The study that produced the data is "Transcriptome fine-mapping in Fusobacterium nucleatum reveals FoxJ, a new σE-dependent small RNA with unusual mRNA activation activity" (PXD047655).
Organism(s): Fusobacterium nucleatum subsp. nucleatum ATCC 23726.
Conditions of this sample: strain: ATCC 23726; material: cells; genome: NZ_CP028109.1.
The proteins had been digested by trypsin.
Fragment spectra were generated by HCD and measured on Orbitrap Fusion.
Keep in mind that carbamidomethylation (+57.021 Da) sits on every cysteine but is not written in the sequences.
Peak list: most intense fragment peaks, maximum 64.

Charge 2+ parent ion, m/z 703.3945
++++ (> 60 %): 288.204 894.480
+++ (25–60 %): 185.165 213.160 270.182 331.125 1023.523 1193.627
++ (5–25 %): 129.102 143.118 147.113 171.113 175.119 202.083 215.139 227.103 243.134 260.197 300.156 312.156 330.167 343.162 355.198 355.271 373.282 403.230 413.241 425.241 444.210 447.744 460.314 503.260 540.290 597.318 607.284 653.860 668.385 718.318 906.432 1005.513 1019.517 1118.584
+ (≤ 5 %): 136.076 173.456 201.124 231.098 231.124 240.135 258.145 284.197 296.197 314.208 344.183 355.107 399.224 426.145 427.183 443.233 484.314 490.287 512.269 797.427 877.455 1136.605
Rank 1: VLGIEPEKHDIR
Certainty: 99%
PTMs: none | Neutral mass: 1404.774 Da | Stretches of unproven order: none
Matched peaks:
int(LG-CO)	143.118
int(LG)	171.113
y1	175.119
a2	185.165
b2	213.160
int(IE-CO)	215.139
int(EP)	227.103
int(EK-H2O)	240.135
int(IE)	243.134
int(EK)	258.145
b3	270.182
int(LGI)	284.197
y2	288.204
int(GIE)	300.156
int(PEK)	355.198
y3	403.230
int(LGIE)	413.241
b8-NH3(2+)	425.241
y7(2+)	447.744
y8-H2O(2+)	503.260
y8(2+)	512.269
y4	540.290
y10(2+)	597.318
int(PEKHD)	607.284
y11(2+)	653.860
y5	668.385
y6	797.427
y7-NH3	877.455
y7	894.480
y8-H2O	1005.513
y8	1023.523
b10	1118.584
y9	1136.605
y10	1193.627